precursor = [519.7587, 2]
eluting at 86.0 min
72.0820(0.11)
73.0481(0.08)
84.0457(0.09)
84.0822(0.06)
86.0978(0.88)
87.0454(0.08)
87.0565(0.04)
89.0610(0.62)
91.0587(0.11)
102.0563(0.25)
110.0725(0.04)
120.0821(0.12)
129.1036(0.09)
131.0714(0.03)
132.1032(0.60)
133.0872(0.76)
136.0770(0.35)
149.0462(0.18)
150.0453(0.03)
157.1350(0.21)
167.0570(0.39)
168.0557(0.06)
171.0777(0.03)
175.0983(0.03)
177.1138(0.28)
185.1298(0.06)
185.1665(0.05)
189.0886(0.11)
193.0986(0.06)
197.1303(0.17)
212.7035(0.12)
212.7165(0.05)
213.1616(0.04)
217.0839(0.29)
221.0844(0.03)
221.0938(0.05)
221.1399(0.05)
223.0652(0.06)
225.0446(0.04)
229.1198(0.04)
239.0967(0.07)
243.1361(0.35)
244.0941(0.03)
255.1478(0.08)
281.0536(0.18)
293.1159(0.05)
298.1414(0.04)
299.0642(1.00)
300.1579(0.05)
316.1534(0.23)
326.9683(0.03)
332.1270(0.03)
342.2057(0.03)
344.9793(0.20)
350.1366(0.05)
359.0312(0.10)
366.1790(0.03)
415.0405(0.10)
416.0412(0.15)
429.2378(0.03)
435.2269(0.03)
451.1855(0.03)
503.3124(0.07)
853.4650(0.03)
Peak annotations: 132.1032 -> y1, 217.0839 -> b2, 316.1534 -> b3, 429.2378 -> b4, 243.1361 -> y2-H2O, 298.1414 -> b3-H2O, 189.0886 -> a2, 300.1579 -> internal IEG, 332.1270 -> internal EGY-H2O, 342.2057 -> internal EVI, 350.1366 -> internal EGY, 72.0820 -> imm V, 84.0457 -> imm E-H2O, 86.0978 -> imm L/I, 102.0563 -> imm E, 136.0770 -> imm Y
Proposed peptide: SEVIEGYEI
Match probability: 98%
Mods: none | Precursor mass error: +10.7 ppm | Matched intensity: 36% | Cleavages seen: 4 of 8 | Observed mass: 1037.503 Da

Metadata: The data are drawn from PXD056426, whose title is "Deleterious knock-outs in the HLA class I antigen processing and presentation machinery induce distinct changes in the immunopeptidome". The sample derives from Homo sapiens. The study examines how knocking out single genes of the HLA class I antigen processing and presentation machinery (B2M, TAP1, TAP2, TAPBP, IRF2, PDIA3, ERAP1, GANAB, SPPL3, CANX, CALR) in isogenic HAP1 cells changes the presented immunopeptidome compared with wild type cells. Three biological replicates per clone were immunoprecipitated for HLA-I peptides and measured by DDA and DIA, alongside shotgun proteomics. HLA-I complexes immunoprecipitated with cross-linked W6/32 antibody from 10^8 cells, C18 desalting, iRT spike-in; Easy-nLC 1200 with 450 mm C18 column, 120 min gradient, Q Exactive HF-X, DDA Top20 and DIA. The workflow contained no protease digestion step. Precursor fragmentation: HCD.